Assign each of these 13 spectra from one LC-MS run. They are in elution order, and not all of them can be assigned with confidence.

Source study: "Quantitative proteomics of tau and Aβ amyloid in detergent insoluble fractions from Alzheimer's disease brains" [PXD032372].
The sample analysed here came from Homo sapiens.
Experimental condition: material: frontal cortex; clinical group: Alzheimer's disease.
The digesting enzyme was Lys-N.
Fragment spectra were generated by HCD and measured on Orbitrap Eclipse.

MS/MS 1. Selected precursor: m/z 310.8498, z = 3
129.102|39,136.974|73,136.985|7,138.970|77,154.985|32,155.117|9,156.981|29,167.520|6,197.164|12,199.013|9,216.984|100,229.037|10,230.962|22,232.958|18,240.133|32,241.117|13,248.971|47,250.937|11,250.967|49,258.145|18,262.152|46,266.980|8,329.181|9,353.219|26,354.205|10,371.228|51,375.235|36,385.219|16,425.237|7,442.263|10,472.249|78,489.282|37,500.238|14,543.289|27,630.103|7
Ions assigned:
mz,ion
262.15,y2
375.24,y3
489.28,y4
258.15,b2
371.23,b3
442.26,b4
472.25,y4-NH3
543.29,y5-NH3
240.13,b2-H2O
241.12,b2-NH3
353.22,b3-H2O
354.21,b3-NH3
425.24,b4-NH3
First choice: KELANIRS
Match probability: 0.99

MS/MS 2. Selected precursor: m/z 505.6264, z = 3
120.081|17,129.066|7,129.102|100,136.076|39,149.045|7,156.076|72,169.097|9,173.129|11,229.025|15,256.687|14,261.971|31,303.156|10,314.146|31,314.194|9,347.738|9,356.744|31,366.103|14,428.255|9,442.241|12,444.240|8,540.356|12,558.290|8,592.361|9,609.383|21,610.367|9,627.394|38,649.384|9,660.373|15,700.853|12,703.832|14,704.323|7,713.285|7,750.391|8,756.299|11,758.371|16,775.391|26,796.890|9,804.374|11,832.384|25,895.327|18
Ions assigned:
mz,ion
660.37,y6
775.39,y7
540.36,b5
627.39,b6
314.19,b6^2
428.26,b8^2
592.36,b11^2
649.38,b12^2
314.15,y3-H2O
758.37,y7-NH3
609.38,b6-H2O
610.37,b6-NH3
First choice: KRALASIDSKLNQA
Match probability: 0.90

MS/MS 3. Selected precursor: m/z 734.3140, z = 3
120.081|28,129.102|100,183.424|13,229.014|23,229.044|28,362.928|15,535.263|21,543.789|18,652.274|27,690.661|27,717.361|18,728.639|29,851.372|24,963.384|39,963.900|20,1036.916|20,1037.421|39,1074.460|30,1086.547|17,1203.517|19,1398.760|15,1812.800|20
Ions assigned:
mz,ion
535.26,y4
1074.46,y8
1203.52,y9
963.38,y15^2
1036.92,y16^2
652.27,b5
851.37,b7
728.64,precursor-NH3^3
120.08,immonium F
1037.42,y16^2 13C
First choice: KFC[Carbamidomethyl]SEAQFEC[Carbamidomethyl]QNHRC[Carbamidomethyl]IS
Match probability: 0.90

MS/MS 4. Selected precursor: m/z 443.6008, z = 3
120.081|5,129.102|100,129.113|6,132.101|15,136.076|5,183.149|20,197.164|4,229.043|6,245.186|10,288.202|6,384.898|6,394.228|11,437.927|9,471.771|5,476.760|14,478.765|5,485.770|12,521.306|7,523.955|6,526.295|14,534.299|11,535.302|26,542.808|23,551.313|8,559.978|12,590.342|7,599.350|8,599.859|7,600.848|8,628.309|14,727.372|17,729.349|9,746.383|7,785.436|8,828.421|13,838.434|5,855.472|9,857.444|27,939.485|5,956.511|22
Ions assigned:
mz,ion
132.10,y1
245.19,y2
551.31,y10^2
600.85,y11^2
855.47,b8
956.51,b9
478.77,b9^2
542.81,b10^2
599.35,b11^2
838.43,b8-NH3
939.49,b9-NH3
534.30,b10-NH3^2
590.34,b11-H2O^2
437.93,precursor-NH3^3
129.11,immonium R
First choice: KVGGRLEDTKLI
Match probability: 0.99

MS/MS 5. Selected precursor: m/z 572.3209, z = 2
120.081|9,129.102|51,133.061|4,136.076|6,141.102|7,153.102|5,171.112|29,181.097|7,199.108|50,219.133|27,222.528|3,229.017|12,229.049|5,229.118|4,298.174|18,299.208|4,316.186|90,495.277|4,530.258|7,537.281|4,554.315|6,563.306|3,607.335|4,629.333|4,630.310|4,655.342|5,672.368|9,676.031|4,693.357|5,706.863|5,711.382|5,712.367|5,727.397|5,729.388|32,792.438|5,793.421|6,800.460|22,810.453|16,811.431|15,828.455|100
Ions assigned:
mz,ion
219.13,y2
316.19,y3
299.21,b3
672.37,b7
729.39,b8
828.46,b9
298.17,y3-H2O
655.34,b7-NH3
711.38,b8-H2O
712.37,b8-NH3
810.45,b9-H2O
811.43,b9-NH3
800.46,a9
171.11,int. AV
181.10,int. PT-H2O
199.11,int. PT
First choice: KAVNSATGVPTV
Match probability: 0.90

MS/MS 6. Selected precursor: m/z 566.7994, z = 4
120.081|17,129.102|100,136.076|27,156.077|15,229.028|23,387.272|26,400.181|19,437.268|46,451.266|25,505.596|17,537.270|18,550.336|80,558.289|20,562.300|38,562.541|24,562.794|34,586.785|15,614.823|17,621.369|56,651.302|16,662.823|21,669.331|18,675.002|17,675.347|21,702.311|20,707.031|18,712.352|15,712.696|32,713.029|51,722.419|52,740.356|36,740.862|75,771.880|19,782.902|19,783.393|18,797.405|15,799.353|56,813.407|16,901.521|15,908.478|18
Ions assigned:
mz,ion
387.27,y3
550.34,y4
621.37,y5
722.42,y6
908.48,y8
782.90,y13^2
675.00,y17^3
712.70,y18^3
771.88,b13^2
813.41,b14-H2O^2
562.30,precursor-H2O^4
562.54,precursor-NH3^4
120.08,immonium F
136.08,immonium Y
562.79,precursor-NH3^4 13C
713.03,y18^3 13C
First choice: KLDNTKFRSHEGETAYIRV
Match probability: 0.90

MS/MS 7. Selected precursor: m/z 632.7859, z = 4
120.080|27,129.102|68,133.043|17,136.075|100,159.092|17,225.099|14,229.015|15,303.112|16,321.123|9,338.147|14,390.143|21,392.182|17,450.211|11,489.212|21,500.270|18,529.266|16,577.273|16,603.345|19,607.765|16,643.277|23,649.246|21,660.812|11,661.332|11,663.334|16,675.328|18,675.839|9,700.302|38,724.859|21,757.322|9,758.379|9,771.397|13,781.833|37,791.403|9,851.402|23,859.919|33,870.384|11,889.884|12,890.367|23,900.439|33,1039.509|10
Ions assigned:
mz,ion
392.18,y5^2
607.77,y9^2
643.28,y10^2
700.30,y11^2
781.83,y12^2
889.88,y14^2
603.35,b5
120.08,immonium F
133.04,immonium C(cam)
136.08,immonium Y
First choice: KFVEVM[Oxidation]SEYNATQSDYRERC[Carbamidomethyl]
Match probability: 0.90

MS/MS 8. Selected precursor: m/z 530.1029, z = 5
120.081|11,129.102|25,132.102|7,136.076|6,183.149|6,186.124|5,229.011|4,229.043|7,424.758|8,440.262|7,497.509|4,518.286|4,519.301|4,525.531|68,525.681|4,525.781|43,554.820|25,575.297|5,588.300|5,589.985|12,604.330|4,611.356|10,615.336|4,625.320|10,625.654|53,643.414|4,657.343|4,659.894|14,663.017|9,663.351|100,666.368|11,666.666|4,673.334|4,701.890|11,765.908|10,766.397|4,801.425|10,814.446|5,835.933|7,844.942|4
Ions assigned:
mz,ion
519.30,y10^2
554.82,y11^2
611.36,y12^2
659.89,y13^2
440.26,y13^3
186.12,b2
814.45,b7
615.34,b11^2
First choice: KGC[Carbamidomethyl]LELIKETGVPIAGRHAVVVGRS
Match probability: 0.90

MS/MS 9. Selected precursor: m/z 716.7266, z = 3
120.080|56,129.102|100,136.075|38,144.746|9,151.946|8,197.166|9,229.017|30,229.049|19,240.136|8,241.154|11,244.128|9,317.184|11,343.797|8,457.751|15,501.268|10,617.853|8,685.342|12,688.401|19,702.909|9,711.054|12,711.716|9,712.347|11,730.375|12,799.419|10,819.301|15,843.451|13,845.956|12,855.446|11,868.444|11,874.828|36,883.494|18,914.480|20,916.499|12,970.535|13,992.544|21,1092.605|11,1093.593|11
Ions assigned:
mz,ion
317.18,y3
688.40,y6
1092.61,y10
617.85,y12^2
845.96,y18^2
730.38,b8
843.45,b9
914.48,b10
457.75,b10^2
916.50,b19^2
711.05,precursor-NH3^3
244.13,int. AAT
120.08,immonium F
First choice: KTVEGAGSIAAATGFVKKDQLG
Match probability: 0.90

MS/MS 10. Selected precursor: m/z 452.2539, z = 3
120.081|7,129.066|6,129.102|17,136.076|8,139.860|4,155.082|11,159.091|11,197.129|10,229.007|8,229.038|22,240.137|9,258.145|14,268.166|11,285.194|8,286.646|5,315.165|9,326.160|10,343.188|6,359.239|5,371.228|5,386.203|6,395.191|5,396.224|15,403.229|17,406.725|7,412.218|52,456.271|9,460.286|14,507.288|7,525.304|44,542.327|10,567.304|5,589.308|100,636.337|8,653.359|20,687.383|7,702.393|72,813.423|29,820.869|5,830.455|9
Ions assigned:
mz,ion
403.23,y3
589.31,y4
702.39,y5
830.46,y6
258.15,b2
412.22,b4
525.30,b5
653.36,b6
386.20,y3-NH3
286.65,y4-NH3^2
343.19,y5-NH3^2
813.42,y6-NH3
406.73,y6-H2O^2
240.14,b2-H2O
395.19,b4-NH3
507.29,b5-H2O
636.34,b6-NH3
155.08,int. PG
268.17,int. PGL
396.22,int. PGLQ
456.27,int. IWR
159.09,immonium W
First choice: KEPGLQIWRVE
Match probability: 0.99

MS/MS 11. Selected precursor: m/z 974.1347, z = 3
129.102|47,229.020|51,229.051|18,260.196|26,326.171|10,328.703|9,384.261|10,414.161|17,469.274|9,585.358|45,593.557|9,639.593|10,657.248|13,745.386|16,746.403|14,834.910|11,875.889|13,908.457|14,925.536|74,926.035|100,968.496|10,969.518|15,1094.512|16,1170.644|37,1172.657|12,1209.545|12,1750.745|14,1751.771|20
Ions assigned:
mz,ion
260.20,y2
585.36,y5
745.39,y6
908.46,y7
1094.51,y9
1209.55,y10
1750.75,y15
875.89,y15^2
1170.64,b11
326.17,int. PEV
414.16,int. PSND
657.25,int. PSNDQD
First choice: KIIEENITSAAPSNDQDGEYC[Carbamidomethyl]PEVKL
Match probability: 0.90

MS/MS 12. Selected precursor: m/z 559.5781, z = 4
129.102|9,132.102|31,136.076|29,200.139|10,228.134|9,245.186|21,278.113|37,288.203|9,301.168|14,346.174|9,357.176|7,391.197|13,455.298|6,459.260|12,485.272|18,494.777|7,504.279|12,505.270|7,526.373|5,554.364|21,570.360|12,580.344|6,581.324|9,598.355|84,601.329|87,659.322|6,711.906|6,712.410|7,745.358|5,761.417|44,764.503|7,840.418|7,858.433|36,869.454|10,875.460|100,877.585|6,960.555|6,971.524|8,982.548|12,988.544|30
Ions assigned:
mz,ion
288.20,y2
504.28,y4
601.33,y5
301.17,y5^2
455.30,b4
554.36,b5
764.50,b7
877.59,b8
711.91,b13^2
526.37,a5
712.41,b13^2 13C
First choice: KVNIVPLIAKADC[Carbamidomethyl]LVPSEIR
Match probability: 0.90

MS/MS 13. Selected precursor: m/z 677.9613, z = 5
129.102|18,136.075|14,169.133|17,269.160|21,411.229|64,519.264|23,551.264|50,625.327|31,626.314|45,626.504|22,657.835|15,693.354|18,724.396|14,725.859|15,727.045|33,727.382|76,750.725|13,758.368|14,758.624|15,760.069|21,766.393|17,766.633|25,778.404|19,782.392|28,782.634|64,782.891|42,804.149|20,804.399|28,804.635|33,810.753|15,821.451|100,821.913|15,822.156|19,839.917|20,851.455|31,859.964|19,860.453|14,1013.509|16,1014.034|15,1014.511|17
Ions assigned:
mz,ion
269.16,y2
625.33,y6
724.40,y7
821.45,y8
411.23,y8^2
851.46,b15^2
727.05,b19^3
760.07,b20^3
136.08,immonium Y
727.38,b19^3 13C
First choice: KRTNQRGAEILADTFKDYAVSTVPVADGLHL
Match probability: 0.60